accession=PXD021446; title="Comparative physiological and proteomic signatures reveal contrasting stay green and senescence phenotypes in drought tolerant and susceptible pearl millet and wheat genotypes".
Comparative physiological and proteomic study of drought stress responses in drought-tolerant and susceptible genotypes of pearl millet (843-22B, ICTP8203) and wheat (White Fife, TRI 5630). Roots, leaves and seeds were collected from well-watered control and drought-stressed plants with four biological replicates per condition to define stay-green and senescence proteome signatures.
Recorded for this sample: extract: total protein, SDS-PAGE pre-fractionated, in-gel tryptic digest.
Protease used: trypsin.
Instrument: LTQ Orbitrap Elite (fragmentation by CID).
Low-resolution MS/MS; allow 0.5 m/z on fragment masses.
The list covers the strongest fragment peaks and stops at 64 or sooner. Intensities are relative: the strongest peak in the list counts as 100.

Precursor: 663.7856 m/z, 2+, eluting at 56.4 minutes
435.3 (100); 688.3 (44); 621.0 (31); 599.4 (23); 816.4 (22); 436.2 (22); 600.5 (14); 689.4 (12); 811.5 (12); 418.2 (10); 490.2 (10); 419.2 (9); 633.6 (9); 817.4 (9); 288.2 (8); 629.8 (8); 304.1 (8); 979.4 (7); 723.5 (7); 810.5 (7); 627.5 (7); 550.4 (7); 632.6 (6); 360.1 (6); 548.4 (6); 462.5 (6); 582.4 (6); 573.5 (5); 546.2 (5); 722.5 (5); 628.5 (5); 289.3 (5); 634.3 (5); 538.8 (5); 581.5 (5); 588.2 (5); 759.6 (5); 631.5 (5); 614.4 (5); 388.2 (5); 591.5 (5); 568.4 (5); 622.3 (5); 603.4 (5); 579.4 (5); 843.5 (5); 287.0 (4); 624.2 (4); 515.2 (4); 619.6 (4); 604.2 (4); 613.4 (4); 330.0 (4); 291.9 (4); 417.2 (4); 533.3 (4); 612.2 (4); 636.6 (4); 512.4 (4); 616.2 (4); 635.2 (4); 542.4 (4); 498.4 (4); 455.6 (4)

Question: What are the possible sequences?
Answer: MSEYGAPTADER (99%)

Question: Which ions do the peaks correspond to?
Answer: 304.1 y2 | 419.2 y3 | 490.2 y4 | 688.3 y6 | 689.4 y6 isotope | 816.4 y8 | 817.4 y8 isotope | 979.4 y9

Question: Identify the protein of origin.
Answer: 2-oxoglutarate-dependent dioxygenase DAO (A0A3B5Z4R8, Triticum aestivum), residues 232 to 243 (other genes whose proteins hold it: 2).

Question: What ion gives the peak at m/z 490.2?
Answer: Identity of m/z 490.2: y4 - the last 4 residues (ADER), charge 1+.

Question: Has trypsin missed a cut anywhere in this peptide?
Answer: No.

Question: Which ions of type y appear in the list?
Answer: y2, y3, y4, y6, y8 and y9.